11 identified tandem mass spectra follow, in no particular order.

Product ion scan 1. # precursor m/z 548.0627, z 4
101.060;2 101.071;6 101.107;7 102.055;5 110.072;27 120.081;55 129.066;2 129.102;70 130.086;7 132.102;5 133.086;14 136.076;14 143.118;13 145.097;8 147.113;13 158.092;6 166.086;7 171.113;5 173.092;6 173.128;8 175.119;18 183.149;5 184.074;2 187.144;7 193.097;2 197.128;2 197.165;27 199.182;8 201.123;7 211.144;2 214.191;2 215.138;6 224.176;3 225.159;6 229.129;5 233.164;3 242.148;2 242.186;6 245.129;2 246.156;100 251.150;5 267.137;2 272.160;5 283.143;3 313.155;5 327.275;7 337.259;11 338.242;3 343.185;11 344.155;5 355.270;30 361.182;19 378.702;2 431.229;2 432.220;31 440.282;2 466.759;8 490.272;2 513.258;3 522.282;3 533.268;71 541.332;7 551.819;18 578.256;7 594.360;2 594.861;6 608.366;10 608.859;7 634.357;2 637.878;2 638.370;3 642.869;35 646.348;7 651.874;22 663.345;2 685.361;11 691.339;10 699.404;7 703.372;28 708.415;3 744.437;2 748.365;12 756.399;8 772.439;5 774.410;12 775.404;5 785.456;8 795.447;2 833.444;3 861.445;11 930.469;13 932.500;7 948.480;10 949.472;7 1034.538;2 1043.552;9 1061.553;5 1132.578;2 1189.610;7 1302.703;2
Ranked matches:
#1 KIIPIDDHLGISIAGLTADAR, 99%
Matched intensity: 61%
From protein: Proteasome subunit alpha type-1 (Prosalpha6, P12881)
Annotated peaks:
101.071: int. AG-CO
101.107: a(1)
110.072: H immonium
129.066: int. AG
143.118: int. LG-CO
145.097: int. TA-CO
158.092: y(1)-NH3
171.113: int. LG
173.092: int. TA
173.128: int. IS-CO
175.119: y(1)
183.149: int. IP-CO
187.144: int. LT-CO
197.128: int. LT-H2O
201.123: int. IS
211.144: int. IP
214.191: a(2)
215.138: int. LT
224.176: b(2)-H2O
225.159: b(2)-NH3
229.129: y(2)-NH3
242.148: int. IAG
242.186: b(2)
246.156: y(2)
251.150: int. HL
267.137: y(5)^2
272.160: int. SIA
327.275: a(3)
337.259: b(3)-H2O
338.242: b(3)-NH3
343.185: y(7)-H2O^2
344.155: y(3)-NH3
355.270: b(3)
361.182: y(3)
378.702: y(8)-H2O^2
432.220: y(4)
466.759: b(8)^2
533.268: y(5)
551.819: b(10)^2
578.256: int. PIDDH
642.869: b(12)-H2O^2
646.348: y(6)
651.874: b(12)^2
685.361: y(7)-H2O
691.339: int. PIDDHL
699.404: b(13)-H2O^2
703.372: y(7)
708.415: b(13)^2
756.399: y(8)-H2O
772.439: b(15)^2
774.410: y(8)

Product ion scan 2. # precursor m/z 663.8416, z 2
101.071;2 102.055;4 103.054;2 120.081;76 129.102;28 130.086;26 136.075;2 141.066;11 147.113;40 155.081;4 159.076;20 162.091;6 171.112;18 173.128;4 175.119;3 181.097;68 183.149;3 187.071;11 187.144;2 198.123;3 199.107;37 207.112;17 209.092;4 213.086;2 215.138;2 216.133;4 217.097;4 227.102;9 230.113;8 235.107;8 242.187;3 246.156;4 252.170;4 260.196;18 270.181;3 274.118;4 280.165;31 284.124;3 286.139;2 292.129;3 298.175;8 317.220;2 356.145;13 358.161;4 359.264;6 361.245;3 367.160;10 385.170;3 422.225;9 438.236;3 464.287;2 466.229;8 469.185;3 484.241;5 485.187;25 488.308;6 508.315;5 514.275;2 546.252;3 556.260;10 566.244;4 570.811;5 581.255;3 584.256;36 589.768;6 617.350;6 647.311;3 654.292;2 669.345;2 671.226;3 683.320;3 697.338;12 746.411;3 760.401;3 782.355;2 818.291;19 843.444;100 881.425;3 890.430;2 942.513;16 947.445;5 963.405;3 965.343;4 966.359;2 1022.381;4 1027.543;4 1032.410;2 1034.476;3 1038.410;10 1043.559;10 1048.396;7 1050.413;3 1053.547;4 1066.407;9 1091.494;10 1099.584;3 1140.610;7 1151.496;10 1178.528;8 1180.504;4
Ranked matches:
#1 GEPTVPEEEVIK, 99%
Matched intensity: 48%
From protein: Eukaryotic translation initiation factor 3 subunit H (eIF3h, Q9U9Q4)
Annotated peaks:
102.055: E immonium
129.102: y(1)-H2O
130.086: y(1)-NH3
147.113: y(1)
159.076: a(2)
187.071: b(2)
242.187: y(2)-H2O
260.196: y(2)
280.165: int. PTV-H2O
284.124: b(3)
298.175: int. PTV
356.145: int. PEE
358.161: int. EEV
359.264: y(3)
367.160: b(4)-H2O
385.170: b(4)
422.225: y(7)^2
466.229: b(5)-H2O
484.241: b(5)
485.187: int. PEEE
488.308: y(4)
570.811: y(10)^2
584.256: int. PEEEV
617.350: y(5)
697.338: int. PEEEVI
843.444: y(7)
942.513: y(8)
1043.559: y(9)
1140.610: y(10)

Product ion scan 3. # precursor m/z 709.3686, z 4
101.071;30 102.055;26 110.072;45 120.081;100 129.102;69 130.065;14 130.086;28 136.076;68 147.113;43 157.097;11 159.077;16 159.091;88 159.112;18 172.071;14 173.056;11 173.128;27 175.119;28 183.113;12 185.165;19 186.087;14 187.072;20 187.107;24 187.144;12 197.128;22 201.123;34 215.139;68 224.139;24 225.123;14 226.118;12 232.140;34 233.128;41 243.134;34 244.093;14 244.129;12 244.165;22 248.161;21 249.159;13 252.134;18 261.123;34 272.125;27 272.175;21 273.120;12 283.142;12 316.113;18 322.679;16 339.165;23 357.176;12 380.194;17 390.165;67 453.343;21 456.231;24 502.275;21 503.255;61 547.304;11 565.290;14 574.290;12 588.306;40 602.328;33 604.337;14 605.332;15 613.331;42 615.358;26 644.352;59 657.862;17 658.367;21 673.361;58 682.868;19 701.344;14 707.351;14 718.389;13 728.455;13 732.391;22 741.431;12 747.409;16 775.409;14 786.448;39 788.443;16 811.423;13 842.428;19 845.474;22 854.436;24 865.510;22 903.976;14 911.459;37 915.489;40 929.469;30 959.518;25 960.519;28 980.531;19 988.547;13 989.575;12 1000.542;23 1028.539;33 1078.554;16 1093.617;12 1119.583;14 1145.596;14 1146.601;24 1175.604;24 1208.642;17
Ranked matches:
#1 IERPTSSASVVSANAGVDIDHLLAQQR, 90%
Matched intensity: 26%
Annotated peaks:
101.071: Q immonium
102.055: E immonium
110.072: H immonium
175.119: y(1)
215.139: a(2)
225.123: b(2)-H2O
243.134: b(2)
272.125: int. GVD
273.120: int. SAN
456.231: b(9)-H2O^2
502.275: y(4)
547.304: y(9)^2
615.358: y(5)
682.868: y(12)^2
718.389: y(13)^2
775.409: y(14)^2
842.428: b(8)
854.436: y(16)^2
865.510: y(7)
903.976: y(17)^2
911.459: b(9)-H2O
929.469: b(9)
980.531: y(8)
1000.542: a(10)
1028.539: b(10)
1093.617: y(9)
1119.583: y(22)^2
1208.642: y(10)

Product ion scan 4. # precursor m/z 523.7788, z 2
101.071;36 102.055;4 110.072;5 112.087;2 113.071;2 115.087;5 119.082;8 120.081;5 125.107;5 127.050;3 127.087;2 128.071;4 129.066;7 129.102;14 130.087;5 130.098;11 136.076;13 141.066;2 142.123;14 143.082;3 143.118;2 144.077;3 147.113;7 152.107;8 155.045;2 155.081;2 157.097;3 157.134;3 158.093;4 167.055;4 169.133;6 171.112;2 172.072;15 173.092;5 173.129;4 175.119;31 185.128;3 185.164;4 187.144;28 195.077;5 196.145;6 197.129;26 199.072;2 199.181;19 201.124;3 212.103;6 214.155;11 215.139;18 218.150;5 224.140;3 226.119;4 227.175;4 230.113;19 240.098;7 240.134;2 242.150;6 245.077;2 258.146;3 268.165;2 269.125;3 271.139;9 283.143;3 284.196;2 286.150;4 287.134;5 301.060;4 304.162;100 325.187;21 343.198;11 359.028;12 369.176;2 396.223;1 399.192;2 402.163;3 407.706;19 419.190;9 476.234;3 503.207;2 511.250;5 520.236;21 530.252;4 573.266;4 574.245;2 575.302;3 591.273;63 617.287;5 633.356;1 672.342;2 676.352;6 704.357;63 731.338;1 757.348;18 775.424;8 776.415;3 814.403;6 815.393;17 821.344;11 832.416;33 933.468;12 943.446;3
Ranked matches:
#1 LTQLATDER, 99%
Matched intensity: 64%
From protein: Ubiquitin conjugation factor E4 B (Ube4B, Q9VK44)
Annotated peaks:
101.071: Q immonium
102.055: E immonium
112.087: R-NH3 immonium
155.081: int. AT-H2O
157.134: int. LA-CO
158.093: y(1)-NH3
173.092: int. AT
175.119: y(1)
185.128: int. LA
187.144: a(2)
197.129: b(2)-H2O
212.103: int. TQ-H2O
214.155: int. QL-CO
215.139: b(2)
230.113: int. TQ
242.150: int. QL
245.077: int. DE
286.150: y(2)-H2O
287.134: y(2)-NH3
304.162: y(2)
325.187: b(3)-H2O
343.198: b(3)
402.163: y(3)-NH3
407.706: y(7)-H2O^2
419.190: y(3)
503.207: y(4)-NH3
520.236: y(4)
573.266: y(5)-H2O
574.245: y(5)-NH3
591.273: y(5)
704.357: y(6)
814.403: y(7)-H2O
815.393: y(7)-NH3
832.416: y(7)
933.468: y(8)

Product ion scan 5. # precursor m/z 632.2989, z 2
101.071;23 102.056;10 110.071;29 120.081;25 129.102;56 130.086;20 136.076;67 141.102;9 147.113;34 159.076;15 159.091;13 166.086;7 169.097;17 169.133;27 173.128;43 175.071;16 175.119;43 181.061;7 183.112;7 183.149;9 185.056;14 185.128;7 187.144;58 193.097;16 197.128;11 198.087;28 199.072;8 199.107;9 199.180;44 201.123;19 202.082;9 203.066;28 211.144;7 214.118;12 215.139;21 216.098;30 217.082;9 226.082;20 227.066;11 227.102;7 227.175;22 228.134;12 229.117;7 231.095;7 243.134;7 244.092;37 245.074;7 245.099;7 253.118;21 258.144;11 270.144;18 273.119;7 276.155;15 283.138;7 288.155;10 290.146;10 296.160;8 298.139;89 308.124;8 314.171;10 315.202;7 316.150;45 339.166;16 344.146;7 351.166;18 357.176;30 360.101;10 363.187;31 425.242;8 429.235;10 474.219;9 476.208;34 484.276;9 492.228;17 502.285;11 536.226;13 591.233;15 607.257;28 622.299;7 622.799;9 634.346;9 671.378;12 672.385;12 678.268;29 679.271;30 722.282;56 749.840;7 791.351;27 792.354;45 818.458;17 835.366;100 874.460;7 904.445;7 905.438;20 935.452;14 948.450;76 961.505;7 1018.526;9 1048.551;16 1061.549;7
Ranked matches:
#1 DSIILDDESEK, 99%
Matched intensity: 35%
From protein: Cullin-associated NEDD8-dissociated protein 1 (Cand1, Q9VKY2)
Annotated peaks:
102.056: E immonium
129.102: y(1)-H2O
130.086: y(1)-NH3
147.113: y(1)
175.071: a(2)
185.056: b(2)-H2O
203.066: b(2)
258.144: y(2)-H2O
276.155: y(2)
288.155: a(3)
298.139: b(3)-H2O
316.150: b(3)
344.146: int. LDD
360.101: int. DDE
363.187: y(3)
429.235: b(4)
474.219: y(4)-H2O
492.228: y(4)
607.257: y(5)
722.282: y(6)
835.366: y(7)
948.450: y(8)

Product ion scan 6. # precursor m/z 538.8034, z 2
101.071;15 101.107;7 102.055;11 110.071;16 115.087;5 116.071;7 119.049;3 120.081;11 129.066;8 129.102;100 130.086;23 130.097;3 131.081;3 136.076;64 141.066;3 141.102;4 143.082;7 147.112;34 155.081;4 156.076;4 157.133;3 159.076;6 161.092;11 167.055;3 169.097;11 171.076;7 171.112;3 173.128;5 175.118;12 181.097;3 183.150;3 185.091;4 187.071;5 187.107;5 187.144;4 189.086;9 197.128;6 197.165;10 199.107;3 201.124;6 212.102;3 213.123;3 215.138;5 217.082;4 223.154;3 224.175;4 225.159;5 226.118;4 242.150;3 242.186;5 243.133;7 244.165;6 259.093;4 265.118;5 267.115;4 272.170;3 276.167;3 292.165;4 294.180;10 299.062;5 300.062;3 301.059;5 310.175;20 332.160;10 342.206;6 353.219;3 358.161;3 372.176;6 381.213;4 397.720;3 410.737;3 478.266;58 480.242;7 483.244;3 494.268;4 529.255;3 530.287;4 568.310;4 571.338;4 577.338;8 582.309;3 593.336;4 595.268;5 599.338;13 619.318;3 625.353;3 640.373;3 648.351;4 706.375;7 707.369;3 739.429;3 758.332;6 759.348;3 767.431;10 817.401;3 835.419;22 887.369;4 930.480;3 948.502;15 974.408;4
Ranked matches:
#1 KLEEVPAYK, 99%
Matched intensity: 55%
From protein: GH11341p (Rpn5, Q9V3Z4)
Annotated peaks:
101.107: a(1)
102.055: E immonium
129.102: y(1)-H2O
130.086: y(1)-NH3
136.076: Y immonium
147.112: y(1)
224.175: b(2)-H2O
225.159: b(2)-NH3
242.186: b(2)
292.165: y(2)-H2O
310.175: y(2)
332.160: int. PAY
353.219: b(3)-H2O
358.161: int. EEV
372.176: int. LEE
381.213: y(3)
478.266: y(4)
483.244: b(4)-NH3
530.287: parent-NH3^2
577.338: y(5)
582.309: b(5)-NH3
599.338: b(5)
706.375: y(6)
739.429: a(7)
767.431: b(7)
817.401: y(7)-H2O
835.419: y(7)
948.502: y(8)

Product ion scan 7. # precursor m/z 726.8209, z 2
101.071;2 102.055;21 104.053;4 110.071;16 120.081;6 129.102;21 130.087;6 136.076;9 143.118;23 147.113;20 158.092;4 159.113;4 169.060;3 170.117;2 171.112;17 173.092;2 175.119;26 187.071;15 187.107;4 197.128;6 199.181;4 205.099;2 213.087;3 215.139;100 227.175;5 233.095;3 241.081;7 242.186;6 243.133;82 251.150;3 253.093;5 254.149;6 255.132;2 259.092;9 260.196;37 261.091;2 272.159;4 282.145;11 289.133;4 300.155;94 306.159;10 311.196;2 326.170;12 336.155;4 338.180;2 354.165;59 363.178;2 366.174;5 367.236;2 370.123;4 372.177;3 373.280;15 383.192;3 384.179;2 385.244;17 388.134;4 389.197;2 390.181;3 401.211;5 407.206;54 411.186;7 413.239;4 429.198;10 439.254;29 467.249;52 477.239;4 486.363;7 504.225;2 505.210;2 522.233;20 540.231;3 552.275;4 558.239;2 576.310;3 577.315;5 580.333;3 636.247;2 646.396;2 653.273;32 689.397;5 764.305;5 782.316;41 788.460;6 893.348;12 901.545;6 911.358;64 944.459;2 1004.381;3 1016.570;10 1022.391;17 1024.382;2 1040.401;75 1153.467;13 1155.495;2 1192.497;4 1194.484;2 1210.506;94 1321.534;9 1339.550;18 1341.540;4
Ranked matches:
#1 IEGLEEEMDTMR, 99%
Matched intensity: 71%
From protein: Geminin (geminin, Q7JX41)
Annotated peaks:
102.055: E immonium
104.053: M immonium
143.118: int. GL-CO
158.092: y(1)-NH3
169.060: int. EG-H2O
171.112: int. GL
175.119: y(1)
187.071: int. EG
205.099: int. TM-CO
215.139: a(2)
233.095: int. TM
241.081: int. EE-H2O
243.133: b(2)
259.092: int. EE
261.091: int. EM
272.159: a(3)
282.145: b(3)-H2O
289.133: y(2)-NH3
300.155: b(3)
306.159: y(2)
354.165: int. LEE-H2O
370.123: int. EEE-H2O
372.177: int. LEE
385.244: a(4)
388.134: int. EEE
389.197: y(3)-H2O
390.181: y(3)-NH3
407.206: y(3)
413.239: b(4)
429.198: int. EGLE
504.225: y(4)-H2O
505.210: y(4)-NH3
522.233: y(4)
636.247: y(5)-NH3
653.273: y(5)
764.305: y(6)-H2O
782.316: y(6)
893.348: y(7)-H2O
911.358: y(7)
1022.391: y(8)-H2O
1040.401: y(8)
1192.497: y(10)-H2O
1210.506: y(10)
1321.534: y(11)-H2O
1339.550: y(11)

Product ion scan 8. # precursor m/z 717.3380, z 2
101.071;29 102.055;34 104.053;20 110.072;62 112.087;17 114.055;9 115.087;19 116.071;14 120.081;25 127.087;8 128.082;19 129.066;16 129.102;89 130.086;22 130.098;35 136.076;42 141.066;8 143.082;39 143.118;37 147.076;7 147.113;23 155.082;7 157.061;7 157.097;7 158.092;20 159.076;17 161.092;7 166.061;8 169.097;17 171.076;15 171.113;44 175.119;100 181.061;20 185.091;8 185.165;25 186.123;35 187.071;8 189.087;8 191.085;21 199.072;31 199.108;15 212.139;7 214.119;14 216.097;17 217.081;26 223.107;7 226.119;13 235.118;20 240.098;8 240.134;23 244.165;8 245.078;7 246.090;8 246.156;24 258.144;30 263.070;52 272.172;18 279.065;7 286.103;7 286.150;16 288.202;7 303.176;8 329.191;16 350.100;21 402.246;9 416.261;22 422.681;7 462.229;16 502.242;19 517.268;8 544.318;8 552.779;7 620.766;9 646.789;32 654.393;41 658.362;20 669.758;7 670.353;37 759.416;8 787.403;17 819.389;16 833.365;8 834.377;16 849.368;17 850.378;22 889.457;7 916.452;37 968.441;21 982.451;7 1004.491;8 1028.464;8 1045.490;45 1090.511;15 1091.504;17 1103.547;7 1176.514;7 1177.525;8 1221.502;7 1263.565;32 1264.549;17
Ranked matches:
#1 VASMEEENQQLR, 99%
Matched intensity: 28%
From protein: Protein spindle-F (spn-F, Q9V9Y9)
Annotated peaks:
101.071: Q immonium
102.055: E immonium
104.053: M immonium
112.087: R-NH3 immonium
143.118: a(2)
158.092: y(1)-NH3
171.113: b(2)
175.119: y(1)
240.134: b(3)-H2O
258.144: b(3)
288.202: y(2)
416.261: y(3)
544.318: y(4)
658.362: y(5)
787.403: y(6)
916.452: y(7)
1028.464: y(8)-NH3
1045.490: y(8)
1263.565: y(10)

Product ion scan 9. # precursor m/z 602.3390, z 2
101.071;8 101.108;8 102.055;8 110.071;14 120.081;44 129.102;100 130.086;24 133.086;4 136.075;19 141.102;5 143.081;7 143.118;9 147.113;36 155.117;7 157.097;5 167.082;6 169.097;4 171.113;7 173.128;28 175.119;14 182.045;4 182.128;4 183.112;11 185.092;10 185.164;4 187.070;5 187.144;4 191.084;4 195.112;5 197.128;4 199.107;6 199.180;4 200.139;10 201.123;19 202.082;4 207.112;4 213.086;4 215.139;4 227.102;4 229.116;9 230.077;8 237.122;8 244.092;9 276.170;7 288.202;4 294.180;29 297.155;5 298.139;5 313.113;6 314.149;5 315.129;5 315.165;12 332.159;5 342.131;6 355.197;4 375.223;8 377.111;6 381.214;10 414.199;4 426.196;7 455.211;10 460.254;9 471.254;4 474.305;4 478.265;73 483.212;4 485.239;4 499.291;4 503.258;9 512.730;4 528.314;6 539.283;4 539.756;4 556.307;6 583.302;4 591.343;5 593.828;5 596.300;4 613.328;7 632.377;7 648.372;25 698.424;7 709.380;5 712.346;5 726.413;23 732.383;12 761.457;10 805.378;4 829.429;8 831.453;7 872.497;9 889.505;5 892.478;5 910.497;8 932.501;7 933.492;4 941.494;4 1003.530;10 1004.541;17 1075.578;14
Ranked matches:
#1 KADQIGLPSFK, 99%
Matched intensity: 63%
Annotated peaks:
101.071: Q immonium
101.108: a(1)
120.081: F immonium
129.102: y(1)-H2O
130.086: y(1)-NH3
143.118: int. IG-CO
147.113: y(1)
157.097: int. PS-CO
167.082: int. PS-H2O
171.113: int. IG
182.128: b(2)-H2O
183.112: b(2)-NH3
185.092: int. PS
187.070: int. AD
200.139: b(2)
244.092: int. DQ
276.170: y(2)-H2O
294.180: y(2)
297.155: b(3)-H2O
298.139: b(3)-NH3
314.149: int. PSF-H2O
315.129: int. ADQ
315.165: b(3)
332.159: int. PSF
355.197: b(7)-NH3^2
381.214: y(3)
414.199: int. DQIG
426.196: b(4)-NH3
460.254: y(4)-H2O
478.265: y(4)
528.314: a(5)
539.283: b(5)-NH3
556.307: b(5)
591.343: y(5)
593.828: parent-NH3^2
596.300: b(6)-NH3
613.328: b(6)
648.372: y(6)
709.380: b(7)-NH3
726.413: b(7)
761.457: y(7)
872.497: y(8)-NH3
889.505: y(8)
892.478: b(9)-H2O
910.497: b(9)
1004.541: y(9)
1075.578: y(10)

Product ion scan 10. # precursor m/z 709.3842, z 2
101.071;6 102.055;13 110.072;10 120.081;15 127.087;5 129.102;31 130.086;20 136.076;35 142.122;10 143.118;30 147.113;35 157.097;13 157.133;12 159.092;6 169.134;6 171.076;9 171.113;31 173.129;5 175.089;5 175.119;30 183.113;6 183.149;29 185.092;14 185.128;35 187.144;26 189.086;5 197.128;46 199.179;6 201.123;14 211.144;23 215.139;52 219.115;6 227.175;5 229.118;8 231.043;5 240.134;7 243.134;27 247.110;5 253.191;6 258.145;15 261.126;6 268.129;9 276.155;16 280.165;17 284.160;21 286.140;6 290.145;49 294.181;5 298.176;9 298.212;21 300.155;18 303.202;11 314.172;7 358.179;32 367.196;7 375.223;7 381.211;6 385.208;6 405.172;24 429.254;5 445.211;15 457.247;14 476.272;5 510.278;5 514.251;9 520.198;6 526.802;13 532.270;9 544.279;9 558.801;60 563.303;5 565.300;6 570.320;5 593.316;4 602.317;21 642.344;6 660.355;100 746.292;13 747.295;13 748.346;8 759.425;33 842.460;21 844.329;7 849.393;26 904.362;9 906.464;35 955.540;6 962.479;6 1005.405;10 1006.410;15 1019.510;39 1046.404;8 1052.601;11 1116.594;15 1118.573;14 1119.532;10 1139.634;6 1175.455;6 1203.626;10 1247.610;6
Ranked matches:
#1 ITSPLM[+15.9949]VPSTVEK, 99%
Matched intensity: 49%
From protein: Proteasome subunit alpha type-5 (Prosalpha5, Q95083)
Annotated peaks:
102.055: E immonium
129.102: y(1)-H2O
130.086: y(1)-NH3
147.113: y(1)
187.144: a(2)
197.128: b(2)-H2O
215.139: b(2)
258.145: y(2)-H2O
268.129: int. TSP-H2O
276.155: y(2)
280.165: int. SPL-H2O
284.160: b(3)-H2O
286.140: int. TSP
298.176: int. SPL
358.179: int. PLM[+15.9949]
375.223: y(3)
381.211: b(4)-H2O
385.208: int. VPST
445.211: int. SPLM[+15.9949]
457.247: int. PLM[+15.9949]V
476.272: y(4)
510.278: y(9)^2
514.251: int. PSTVE
526.802: y(10)-CH4SO^2
558.801: y(10)^2
563.303: y(5)
570.320: y(11)-CH4SO^2
593.316: y(11)-H2O^2
602.317: y(11)^2
642.344: y(6)-H2O
660.355: y(6)
759.425: y(7)
842.460: y(8)-CH4SO
906.464: y(8)
955.540: y(9)-CH4SO
1052.601: y(10)-CH4SO
1116.594: y(10)
1139.634: y(11)-CH4SO
1203.626: y(11)

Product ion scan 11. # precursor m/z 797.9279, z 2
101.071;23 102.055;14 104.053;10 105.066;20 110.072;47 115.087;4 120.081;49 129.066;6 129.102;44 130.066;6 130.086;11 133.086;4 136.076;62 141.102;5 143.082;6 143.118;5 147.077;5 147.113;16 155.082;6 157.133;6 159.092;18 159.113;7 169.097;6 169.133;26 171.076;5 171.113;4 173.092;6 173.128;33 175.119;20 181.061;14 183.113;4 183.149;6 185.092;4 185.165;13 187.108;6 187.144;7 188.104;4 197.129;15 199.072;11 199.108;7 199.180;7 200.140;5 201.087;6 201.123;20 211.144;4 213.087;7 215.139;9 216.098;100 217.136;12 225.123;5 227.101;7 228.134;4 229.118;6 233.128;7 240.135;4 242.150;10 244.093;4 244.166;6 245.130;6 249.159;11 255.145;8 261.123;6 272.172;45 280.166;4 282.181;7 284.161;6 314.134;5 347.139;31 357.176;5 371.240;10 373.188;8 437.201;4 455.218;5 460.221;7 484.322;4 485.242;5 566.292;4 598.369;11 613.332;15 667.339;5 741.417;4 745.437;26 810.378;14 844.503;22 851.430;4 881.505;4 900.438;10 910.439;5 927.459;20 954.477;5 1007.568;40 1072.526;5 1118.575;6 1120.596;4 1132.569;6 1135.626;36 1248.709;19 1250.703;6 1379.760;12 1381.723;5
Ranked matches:
#1 SQMLQYVFNLVPR, 99%
Matched intensity: 51%
From protein: DNA replication licensing factor MCM4 (dpa, Q26454)
Annotated peaks:
101.071: Q immonium
104.053: M immonium
120.081: F immonium
136.076: Y immonium
169.133: int. VP-CO
175.119: y(1)
188.104: a(2)
197.129: int. VP
199.072: b(2)-NH3
200.140: int. NL-CO
216.098: b(2)
217.136: int. ML-CO
228.134: int. NL
242.150: int. LQ
245.130: int. ML
255.145: y(2)-NH3
272.172: y(2)
347.139: b(3)
371.240: y(3)
373.188: int. QML
460.221: b(4)
484.322: y(4)
598.369: y(5)
745.437: y(6)
844.503: y(7)
1007.568: y(8)
1135.626: y(9)
1248.709: y(10)
1379.760: y(11)

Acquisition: Sampled organism(s): Drosophila melanogaster. Protease: trypsin. MS/MS on Q Exactive, fragmentation by HCD.